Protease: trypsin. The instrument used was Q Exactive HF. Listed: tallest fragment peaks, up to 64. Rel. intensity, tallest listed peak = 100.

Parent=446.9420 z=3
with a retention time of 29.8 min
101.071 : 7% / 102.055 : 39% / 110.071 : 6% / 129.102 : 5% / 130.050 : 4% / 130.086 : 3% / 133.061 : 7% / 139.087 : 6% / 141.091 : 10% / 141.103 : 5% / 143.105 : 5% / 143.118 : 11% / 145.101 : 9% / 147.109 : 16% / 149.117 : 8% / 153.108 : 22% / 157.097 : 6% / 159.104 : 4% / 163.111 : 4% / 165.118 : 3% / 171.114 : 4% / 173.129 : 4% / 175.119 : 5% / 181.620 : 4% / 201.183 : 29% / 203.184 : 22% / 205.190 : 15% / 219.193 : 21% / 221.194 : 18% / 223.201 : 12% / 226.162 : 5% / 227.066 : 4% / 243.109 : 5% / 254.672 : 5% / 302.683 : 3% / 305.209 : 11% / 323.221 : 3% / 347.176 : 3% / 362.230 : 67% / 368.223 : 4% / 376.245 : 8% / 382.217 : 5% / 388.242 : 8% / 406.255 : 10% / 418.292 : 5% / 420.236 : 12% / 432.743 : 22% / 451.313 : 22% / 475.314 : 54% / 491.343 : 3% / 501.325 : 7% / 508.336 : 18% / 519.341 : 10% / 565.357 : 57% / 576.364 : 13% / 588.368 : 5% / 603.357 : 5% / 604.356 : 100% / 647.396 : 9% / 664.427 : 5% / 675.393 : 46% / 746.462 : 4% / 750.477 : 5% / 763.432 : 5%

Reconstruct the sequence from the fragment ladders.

In neutral form, the 3+ precursor at m/z 446.9420 has a mass of 1337.804 Da.

y series, read from the C-terminus, starting from water plus a proton (19.018):
y1 451.313: +432.295 = K(+304.21)
y2 508.336: +57.023 = G
y3 565.357: +57.021 = G
y4 664.427: +99.070 = V
Between the last y ion and the whole peptide (MH+): 674.38 = residues left unassigned

Take a proton (1.007) as the start and read the b series from the N-terminus:
b1 362.230: +361.223 = G with the terminal +304.21
b2 475.314: +113.084 = L/I
b3 604.356: +129.042 = E
b4 675.393: +71.037 = A

The peptide matched here is (itraq8)-GIEAVGGK(itraq8); its mass is calculated as 1337.813 Da. Caveat: nothing in these steps tells L from I.

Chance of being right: 0.99
Labelled peaks:
102.055  Imm-E
129.102  int. VG-CO
143.118  int. AV-CO
157.097  int. VG
171.114  int. AV
226.162  y1(2+)
254.672  y2(2+)
305.209  intact tag
362.230  b1
451.313  y1
475.314  b2
508.336  y2
565.357  y3
576.364  a3
604.356  b3
647.396  y4-NH3
664.427  y4
675.393  b4